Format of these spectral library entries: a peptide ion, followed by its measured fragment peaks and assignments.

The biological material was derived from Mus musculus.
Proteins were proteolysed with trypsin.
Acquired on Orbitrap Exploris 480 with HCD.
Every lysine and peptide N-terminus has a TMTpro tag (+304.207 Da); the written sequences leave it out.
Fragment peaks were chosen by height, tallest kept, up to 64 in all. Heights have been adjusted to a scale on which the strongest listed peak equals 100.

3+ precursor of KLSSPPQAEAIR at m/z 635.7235
120.082:9
136.077:9
156.078:7
158.093:6 y1-NH3
175.120:63 y1
199.109:7
226.120:7
226.559:7
230.172:29
233.182:9
235.110:7
305.215:19 cleaved tag
359.242:16 y3
369.264:11 b1^2
376.254:24
388.290:6
451.323:24
458.240:24
469.323:9 b3^2
469.823:12
489.338:15
495.328:7
498.842:9
503.836:7 b4-H2O^2
512.839:16 b4^2
523.324:33
548.377:9
556.349:44
557.820:16
559.322:10 y5
609.392:6
618.379:13
659.927:8
673.923:10 b7^2
773.964:13 b9^2
784.435:18 y7
800.977:10
839.000:7
864.461:7 y8-NH3
865.010:6
872.016:19
872.516:66
873.013:100
875.521:46
881.490:41 y8
888.517:6
968.522:15 y9
1055.554:26 y10
1110.563:9
1111.559:9
1168.640:23 y11
1520.875:7
1565.861:7
1567.864:6
1580.887:13
1582.885:23
1584.883:30
1588.895:19
1592.912:12
1594.906:18
1595.932:7
1596.911:10
1610.876:7
1624.916:6
Probability: 99%